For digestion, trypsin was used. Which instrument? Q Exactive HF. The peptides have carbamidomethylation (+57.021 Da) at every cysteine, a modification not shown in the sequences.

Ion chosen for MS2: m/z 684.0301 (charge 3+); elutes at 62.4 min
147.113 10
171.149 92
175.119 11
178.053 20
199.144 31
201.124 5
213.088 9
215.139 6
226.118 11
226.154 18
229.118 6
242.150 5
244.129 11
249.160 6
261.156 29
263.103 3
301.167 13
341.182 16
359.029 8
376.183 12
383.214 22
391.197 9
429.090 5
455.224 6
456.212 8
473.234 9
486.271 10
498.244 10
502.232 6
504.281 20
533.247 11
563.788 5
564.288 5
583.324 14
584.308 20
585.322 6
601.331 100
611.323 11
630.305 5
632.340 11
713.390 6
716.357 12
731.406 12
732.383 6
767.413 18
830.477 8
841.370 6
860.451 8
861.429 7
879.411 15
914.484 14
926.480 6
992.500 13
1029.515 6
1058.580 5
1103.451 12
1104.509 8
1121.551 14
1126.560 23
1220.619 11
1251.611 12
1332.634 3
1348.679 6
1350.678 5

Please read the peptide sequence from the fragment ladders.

The neutral mass is 2049.068 Da for the 3+ precursor at m/z 684.0301.

From the C-terminus, the y series, with water plus one proton (19.018) as its origin:
y1 147.113: +128.095 = K
y2 261.156: +114.043 = N
y3 376.183: +115.027 = D
y4 504.281: +128.098 = K
y5 601.331: +97.050 = P
y6 716.357: +115.026 = D
y7 879.411: +163.054 = Y
y8 992.500: +113.089 = L/I
y9 1121.551: +129.051 = E
y10 1220.619: +99.068 = V
y11 1348.679: +128.060 = Q
What remains between the final y ion and the whole peptide (MH+)? 701.40 = residues left unassigned

b ions read from the N-terminal end; the starting point is a proton (1.007):
b2 199.144: +198.137 = maybe V + V
b? 830.477: +631.333 = residues left unassigned
b? 1058.580: +228.103 = possibly D + L/I, or E + V, or M + P, or N + N (order not shown)

Given the precursor mass, the b ion at 199.144 and the y ion at 1348.679 break bonds that are 503.26 apart: residues left unassigned

Result: [gap 198.137][gap 503.26]QVELYDPKDNK, incomplete where a mass is shown. L = Leu or Ile.

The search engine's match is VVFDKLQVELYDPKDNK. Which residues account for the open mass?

198.137 = VV (calculated 198.137)
503.26 = FDKL (calculated 503.274)
The whole peptide comes to 2049.078 Da, against 2049.068 measured.

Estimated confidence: fairly confident
Annotated peaks: 147.11 is y1, 261.16 is y2, 376.18 is y3, 504.28 is y4, 601.33 is y5, 301.17 is y5++, 716.36 is y6, 879.41 is y7, 992.50 is y8, 1121.55 is y9, 1220.62 is y10, 1348.68 is y11, 926.48 is y15++, 199.14 is b2, 830.48 is b7, 1058.58 is b9, 244.13 is y2-NH3, 486.27 is y4-H2O, 583.32 is y5-H2O, 584.31 is y5-NH3, 1104.51 is y9-NH3, 171.15 is a2, 201.12 is internal VE-CO, 213.09 is internal DP, 226.15 is internal PK, 229.12 is internal VE, 242.15 is internal LQ, 263.10 is internal FD, 341.18 is internal DPK, 391.20 is internal FDK, 455.22 is internal PKDN, 456.21 is internal DPKD